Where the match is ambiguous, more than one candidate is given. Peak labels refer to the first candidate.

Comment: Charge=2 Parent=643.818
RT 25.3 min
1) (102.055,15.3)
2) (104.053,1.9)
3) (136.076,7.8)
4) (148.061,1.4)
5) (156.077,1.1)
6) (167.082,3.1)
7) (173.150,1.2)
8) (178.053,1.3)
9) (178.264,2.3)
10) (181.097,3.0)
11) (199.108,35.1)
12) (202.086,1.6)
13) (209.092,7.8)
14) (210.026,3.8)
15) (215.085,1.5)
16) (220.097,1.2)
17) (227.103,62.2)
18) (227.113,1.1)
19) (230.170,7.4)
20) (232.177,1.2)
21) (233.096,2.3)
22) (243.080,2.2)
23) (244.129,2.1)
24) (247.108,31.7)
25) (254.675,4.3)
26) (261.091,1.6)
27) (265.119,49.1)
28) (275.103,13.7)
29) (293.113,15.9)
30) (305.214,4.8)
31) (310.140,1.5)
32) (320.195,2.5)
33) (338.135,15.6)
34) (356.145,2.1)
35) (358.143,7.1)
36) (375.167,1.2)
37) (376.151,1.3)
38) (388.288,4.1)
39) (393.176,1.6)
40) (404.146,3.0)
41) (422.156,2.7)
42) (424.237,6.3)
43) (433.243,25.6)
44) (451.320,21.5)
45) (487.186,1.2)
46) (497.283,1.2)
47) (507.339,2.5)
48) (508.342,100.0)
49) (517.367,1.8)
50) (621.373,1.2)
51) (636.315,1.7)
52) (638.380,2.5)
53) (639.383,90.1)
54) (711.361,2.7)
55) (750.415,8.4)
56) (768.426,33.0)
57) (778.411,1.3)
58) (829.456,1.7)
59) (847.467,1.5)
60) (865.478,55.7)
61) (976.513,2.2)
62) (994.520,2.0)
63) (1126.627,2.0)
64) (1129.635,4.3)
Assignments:
m/z 451.320: y1
m/z 508.342: y2
m/z 639.383: y3
m/z 768.426: y4
m/z 865.478: y5
m/z 433.243: y5^2+
m/z 994.520: y6
m/z 293.113: b2
m/z 422.156: b3
m/z 621.373: y3-H2O
m/z 750.415: y4-H2O
m/z 847.467: y5-H2O
m/z 424.237: y5-H2O^2+
m/z 976.513: y6-H2O
m/z 275.103: b2-H2O
m/z 404.146: b3-H2O
m/z 102.055: a1
m/z 265.119: a2
m/z 199.108: int EP-CO
m/z 209.092: int EP-H2O
m/z 227.103: int EP
m/z 233.096: int EM-CO
m/z 243.080: int EM-H2O
m/z 261.091: int EM
m/z 338.135: int EPE-H2O
m/z 356.145: int EPE
m/z 358.143: int PEM
m/z 487.186: int EPEM
m/z 104.053: Imm-M
m/z 136.076: Imm-Y
m/z 305.214: intact tag
Proposed sequence: EYEPEMGK[TMTpro]
Estimated confidence: near certain
Elemental formula: C50[13C]7H88N10[15N]2O19S; Share of listed intensity explained: 85%; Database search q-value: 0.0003; Precursor neutral mass: 1285.621 Da; Residues whose order the peaks leave open: E1-Y2

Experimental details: The sample derives from Mus musculus. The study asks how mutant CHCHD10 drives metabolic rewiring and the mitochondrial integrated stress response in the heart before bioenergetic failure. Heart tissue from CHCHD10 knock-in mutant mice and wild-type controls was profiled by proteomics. The sample: material: heart. The sample was digested using trypsin. Spectra were recorded on Orbitrap Fusion Lumos using HCD fragmentation.